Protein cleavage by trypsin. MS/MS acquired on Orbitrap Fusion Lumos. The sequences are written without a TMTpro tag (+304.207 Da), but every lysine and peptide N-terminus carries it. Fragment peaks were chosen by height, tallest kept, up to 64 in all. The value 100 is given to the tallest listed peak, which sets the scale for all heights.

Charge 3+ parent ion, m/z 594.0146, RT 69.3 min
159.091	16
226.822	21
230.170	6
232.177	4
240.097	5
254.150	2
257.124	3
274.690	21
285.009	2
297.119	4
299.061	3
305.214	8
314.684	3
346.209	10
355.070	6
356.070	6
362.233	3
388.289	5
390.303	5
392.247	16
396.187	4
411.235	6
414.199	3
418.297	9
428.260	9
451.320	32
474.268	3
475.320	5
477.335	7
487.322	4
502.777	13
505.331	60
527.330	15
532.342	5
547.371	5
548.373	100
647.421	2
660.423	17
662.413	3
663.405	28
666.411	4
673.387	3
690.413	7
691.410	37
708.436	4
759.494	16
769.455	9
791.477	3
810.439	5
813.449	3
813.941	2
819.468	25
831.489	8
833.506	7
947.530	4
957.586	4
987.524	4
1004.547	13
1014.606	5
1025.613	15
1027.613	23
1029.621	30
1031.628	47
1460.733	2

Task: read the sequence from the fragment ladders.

The precursor at m/z 594.0146 with charge 3+ has a neutral mass of 1779.022 Da.

y series, reading in from the C-terminus, initial value water plus a proton (19.018):
y1 451.320: +432.302 = K(+304.21)
y2 548.373: +97.053 = P
y3 663.405: +115.032 = D
y5 833.506: +170.101 = a gap (could be A + V, or G + L/I, in either order)
Difference between MH+ and the last y ion: 946.52 = a gap, not read here

Reading from the N-terminal end, the b series starts at a proton (1.007):
b1 392.247: +391.240 = S with the terminal +304.21
b2 505.331: +113.084 = L/I
b3 691.410: +186.079 = W
b4 819.468: +128.058 = Q
b5 947.530: +128.062 = Q
b6 1004.547: +57.017 = G

Joining the ladders at b 1004.547 and y 663.405: 113.08 = L/I

Match = SLWQQGIDPK, mass (calc.) = 1779.018 Da. The mass differences alone cannot distinguish L from I.

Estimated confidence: 99%
Assignments: y1 +K = 451.32, y2 +P = 548.37, y2++ = 274.69, y3 +D = 663.41, y5 +GI = 833.51, b1 +S = 392.25, b2 +L = 505.33, b3 +W = 691.41, b4 +Q = 819.47, b5 +Q = 947.53, b6 +G = 1004.55, b2-H2O = 487.32, b6-NH3 = 987.52, a2 = 477.34, a4 = 791.48, internal QQ = 257.12, internal QGID = 414.20, imm W = 159.09, intact tag = 305.21
Probable co-eluting peptide: ILEVPVGR/2 at m/z 593.88, with y4 = 428.26, y5 = 527.33, b3 = 660.42, b4 = 759.49, y7 = 769.46